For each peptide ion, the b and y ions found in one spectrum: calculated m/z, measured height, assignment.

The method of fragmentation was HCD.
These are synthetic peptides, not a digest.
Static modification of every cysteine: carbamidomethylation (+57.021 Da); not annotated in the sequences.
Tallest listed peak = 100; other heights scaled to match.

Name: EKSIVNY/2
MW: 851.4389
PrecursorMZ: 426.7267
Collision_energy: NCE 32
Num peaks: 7
182.081 100 y1
258.145 13 b2
296.124 9 y2
345.177 9 b3
458.261 8 b4
557.329 5 b5
671.372 10 b6

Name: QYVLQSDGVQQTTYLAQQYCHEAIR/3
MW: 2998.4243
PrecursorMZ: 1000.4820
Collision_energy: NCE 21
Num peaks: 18
175.119 4 y1
292.129 33 b2
391.198 37 b3
504.282 15 b4
632.340 11 b5
719.372 4 b6
877.420 7 y14^2
941.449 15 y15^2
1005.479 33 y16^2
1055.013 7 y17^2
1083.523 37 y18^2
1141.037 37 y19^2
1184.553 100 y20^2
1248.582 52 y21^2
1275.590 4 y10
1305.124 56 y22^2
1354.658 30 y23^2
1388.674 4 y11

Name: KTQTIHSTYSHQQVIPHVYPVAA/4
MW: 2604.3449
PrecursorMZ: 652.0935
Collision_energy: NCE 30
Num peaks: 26
161.092 95 y2
230.150 5 b2
355.203 10 b6^2
357.213 28 y4
398.719 5 b7^2
514.255 28 b13^3
520.277 8 y5
530.775 5 b9^2
547.278 44 b14^3
572.340 13 b5
574.291 5 b10^2
584.972 21 b15^3
617.323 15 b16^3
642.820 10 b11^2
663.010 100 b17^3
696.032 33 b18^3
706.849 15 b12^2
709.399 8 b6
750.387 33 b19^3
770.879 23 b13^2
815.761 8 b21^3
820.413 49 b14^2
876.955 79 b15^2
925.481 18 b16^2
994.011 26 b17^2
1043.545 8 b18^2

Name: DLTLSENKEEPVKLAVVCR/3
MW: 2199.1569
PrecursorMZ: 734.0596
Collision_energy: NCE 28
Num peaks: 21
175.119 7 y1
229.118 47 b2
330.166 60 b3
423.255 27 y7^2
434.218 13 y3
521.315 40 y9^2
533.286 27 y4
585.837 13 y10^2
604.324 60 y5
714.406 13 y12^2
717.408 67 y6
771.427 20 y13^2
798.928 13 b14^2
835.948 27 y14^2
845.503 20 y7
879.464 100 y15^2
936.006 40 y16^2
986.530 47 y17^2
1030.505 7 b9
1041.624 13 y9
1159.548 13 b10